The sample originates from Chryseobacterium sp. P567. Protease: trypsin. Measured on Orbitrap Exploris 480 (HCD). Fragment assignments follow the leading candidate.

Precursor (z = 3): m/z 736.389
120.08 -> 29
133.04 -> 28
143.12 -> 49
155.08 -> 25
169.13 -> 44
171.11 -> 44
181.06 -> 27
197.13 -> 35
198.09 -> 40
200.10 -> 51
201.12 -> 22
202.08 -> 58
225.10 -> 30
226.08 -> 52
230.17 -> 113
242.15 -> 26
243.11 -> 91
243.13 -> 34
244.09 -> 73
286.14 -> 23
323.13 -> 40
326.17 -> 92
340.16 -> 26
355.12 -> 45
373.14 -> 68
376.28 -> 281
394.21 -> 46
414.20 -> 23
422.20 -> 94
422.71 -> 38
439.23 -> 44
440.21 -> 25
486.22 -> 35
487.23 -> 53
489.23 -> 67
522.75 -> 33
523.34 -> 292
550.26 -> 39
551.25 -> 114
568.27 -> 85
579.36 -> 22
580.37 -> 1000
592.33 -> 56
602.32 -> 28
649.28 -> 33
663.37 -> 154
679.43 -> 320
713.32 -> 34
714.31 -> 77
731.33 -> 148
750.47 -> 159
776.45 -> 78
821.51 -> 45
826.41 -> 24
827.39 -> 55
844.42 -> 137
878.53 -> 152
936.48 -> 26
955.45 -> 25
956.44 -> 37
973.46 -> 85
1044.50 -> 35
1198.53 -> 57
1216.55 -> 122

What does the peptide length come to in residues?
19 residues long.

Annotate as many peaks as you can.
{"580.37": "y3", "679.43": "y4", "523.34": "y2", "376.28": "y1", "750.47": "y5", "878.53": "y7", "731.33": "b6", "844.42": "b7", "1216.55": "b11", "551.25": "b5-NH3", "230.17": "whole tag", "422.20": "b4-NH3", "326.17": "int(PVE)", "243.11": "b2", "568.27": "b5", "973.46": "b8", "714.31": "b6-NH3", "244.09": "int(AGD)", "373.14": "int(EAGD)", "489.23": "int(PVEY)", "1198.53": "b11-H2O", "827.39": "b7-NH3", "226.08": "b2-NH3", "200.10": "int(GAA)", "143.12": "int(IG-CO)", "821.51": "y6", "171.11": "int(IG)", "439.23": "b4", "169.13": "int(PV-CO)", "323.13": "b3-NH3", "550.26": "b5-H2O", "956.44": "b8-NH3", "197.13": "int(PV)", "1044.50": "b9", "243.13": "int(IE)", "713.32": "b6-H2O", "225.10": "b2-H2O", "120.08": "immonium F", "602.32": "int(PVEYI)", "242.15": "int(IGA)", "340.16": "b3", "440.21": "int(NPVE)", "955.45": "b8-H2O", "826.41": "b7-H2O", "286.14": "int(GDI)"}

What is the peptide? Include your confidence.
QNPVEYIEAGDIGAAVGFK[+229.1629] (near certain)

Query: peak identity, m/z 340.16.
The ion b3 gives the peak at m/z 340.16; it corresponds to the first 3 residues (QNP), charge 1+.